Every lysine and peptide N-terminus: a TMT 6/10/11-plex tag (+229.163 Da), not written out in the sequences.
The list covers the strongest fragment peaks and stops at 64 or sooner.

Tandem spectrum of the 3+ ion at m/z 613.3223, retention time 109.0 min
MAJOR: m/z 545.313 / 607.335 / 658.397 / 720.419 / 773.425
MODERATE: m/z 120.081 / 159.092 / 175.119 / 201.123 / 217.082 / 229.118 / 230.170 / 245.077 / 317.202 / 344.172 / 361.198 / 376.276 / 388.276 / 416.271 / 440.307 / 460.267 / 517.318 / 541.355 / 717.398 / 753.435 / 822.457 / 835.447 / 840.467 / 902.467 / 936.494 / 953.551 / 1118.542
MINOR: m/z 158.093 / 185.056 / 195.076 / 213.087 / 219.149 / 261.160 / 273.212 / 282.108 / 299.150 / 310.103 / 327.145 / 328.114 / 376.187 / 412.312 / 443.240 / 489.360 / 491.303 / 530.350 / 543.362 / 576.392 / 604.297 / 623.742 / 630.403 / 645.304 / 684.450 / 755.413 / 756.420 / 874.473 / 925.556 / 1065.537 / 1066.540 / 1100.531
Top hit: SVELDETDIFVWR
Posterior probability: 0.99
Modified residues: only the fixed ones
Chemical formula: C81[13C]4H129N18[15N]O26
Mass error: -0.5 ppm
Explained intensity: 74%
Bond coverage: 12 of 12
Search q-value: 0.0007
Organism: Drosophila melanogaster
Precursor neutral mass: 1836.945 Da
Peak assignments: 175.12 [y1+]; 361.20 [y2+]; 460.27 [y3+]; 607.34 [y4+]; 720.42 [y5+]; 835.45 [y6+]; 936.49 [y7+]; 1065.54 [y8+]; 317.20 [b1+]; 416.27 [b2+]; 545.31 [b3+]; 658.40 [b4+]; 773.43 [b5+]; 902.47 [b6+]; 1118.54 [b8+]; 158.09 [y1-NH3+]; 344.17 [y2-NH3+]; 443.24 [y3-NH3+]; 755.41 [b5-H2O+]; 1100.53 [b8-H2O+]; 388.28 [a2+]; 517.32 [a3+]; 630.40 [a4+]; 874.47 [a6+]; 201.12 [internal-VE-CO]; 217.08 [internal-TD]; 229.12 [internal-VE]; 245.08 [internal-DE]; 261.16 [internal-IF]; 376.19 [internal-DIF]; 120.08 [imm F]; 159.09 [imm W]; 230.17 [intact tag]

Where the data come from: The sample originates from Drosophila melanogaster. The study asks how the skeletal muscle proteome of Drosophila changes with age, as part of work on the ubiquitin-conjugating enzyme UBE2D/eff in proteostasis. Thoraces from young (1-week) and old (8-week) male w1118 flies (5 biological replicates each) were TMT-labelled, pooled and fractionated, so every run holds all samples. Recorded for this sample: run type: fraction series; strain: w1118; material: thorax (skeletal muscle), male; mixed conditions: age 1 week and 8 weeks; fraction: 15. Proteolytic enzyme: trypsin. Acquisition details: instrument Orbitrap Fusion, fragmentation HCD.